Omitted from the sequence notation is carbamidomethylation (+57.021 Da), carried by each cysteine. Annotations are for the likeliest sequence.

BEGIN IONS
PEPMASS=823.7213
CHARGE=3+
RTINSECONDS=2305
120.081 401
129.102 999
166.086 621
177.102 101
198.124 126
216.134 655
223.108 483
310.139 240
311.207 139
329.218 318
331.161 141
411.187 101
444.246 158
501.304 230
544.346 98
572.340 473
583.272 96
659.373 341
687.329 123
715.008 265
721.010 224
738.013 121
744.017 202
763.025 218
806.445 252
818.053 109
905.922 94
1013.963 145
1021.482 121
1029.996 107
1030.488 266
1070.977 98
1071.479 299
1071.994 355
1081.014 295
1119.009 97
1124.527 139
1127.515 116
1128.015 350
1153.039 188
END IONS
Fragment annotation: 166.086 y1, 223.108 y2, 310.139 y3, 411.187 y4, 583.272 y6, 1070.977 y22++, 1127.515 y23++, 216.134 b2, 329.218 b3, 444.246 b4, 1029.996 b21++, 1119.009 y23-NH3++, 198.124 b2-H2O, 311.207 b3-H2O, 1021.482 b21-NH3++, 1071.994 b22-NH3++, 818.053 parent-NH3+++, 120.081 imm F
Match: SKIDSEGGVSAN[Deamidated]HTSRATSTATSGF (favoured, 70%); other (outside chance, 30%)
Observed mass: 2468.142 Da

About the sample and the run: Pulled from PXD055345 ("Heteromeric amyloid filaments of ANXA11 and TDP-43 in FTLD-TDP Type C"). The sample under study is from Homo sapiens. The sample: material: prefrontal cortex, sarkosyl-insoluble filament extract; clinical group: FTLD-TDP type C; extract: sarkosyl-insoluble, chymotrypsin digest; fraction: 3. For digestion, chymotrypsin was used. Fragmentation: HCD; instrument: Q Exactive Plus.